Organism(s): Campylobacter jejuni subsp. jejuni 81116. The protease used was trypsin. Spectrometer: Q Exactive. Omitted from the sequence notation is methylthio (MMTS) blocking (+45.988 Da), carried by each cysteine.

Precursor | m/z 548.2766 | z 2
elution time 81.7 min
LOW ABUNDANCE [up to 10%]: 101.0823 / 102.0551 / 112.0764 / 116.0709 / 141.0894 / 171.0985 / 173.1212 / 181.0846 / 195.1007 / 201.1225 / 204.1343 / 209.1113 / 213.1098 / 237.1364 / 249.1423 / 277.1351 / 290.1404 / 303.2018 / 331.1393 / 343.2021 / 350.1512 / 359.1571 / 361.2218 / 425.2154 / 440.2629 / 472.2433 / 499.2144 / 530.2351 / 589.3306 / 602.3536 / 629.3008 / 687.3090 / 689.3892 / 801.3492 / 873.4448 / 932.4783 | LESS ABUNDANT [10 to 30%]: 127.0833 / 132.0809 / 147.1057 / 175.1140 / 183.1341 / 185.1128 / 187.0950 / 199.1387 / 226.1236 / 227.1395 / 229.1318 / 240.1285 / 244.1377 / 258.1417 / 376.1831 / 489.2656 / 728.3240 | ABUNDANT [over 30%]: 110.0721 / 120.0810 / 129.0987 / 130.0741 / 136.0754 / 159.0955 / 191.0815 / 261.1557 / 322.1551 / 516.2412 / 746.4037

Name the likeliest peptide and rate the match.
  YWGSIIDNK (almost certain, 99%)

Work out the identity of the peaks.
| m/z | ion |
|---|---|
| 136.08 | imm. Y |
| 261.16 | y2 |
| 322.16 | a2 |
| 331.14 | int WGS |
| 350.15 | b2 |
| 359.16 | y3-NH3 |
| 376.18 | y3 |
| 472.24 | y4-NH3 |
| 489.27 | y4 |
| 602.35 | y5 |
| 689.39 | y6 |
| 746.40 | y7 |
| 932.48 | y8 |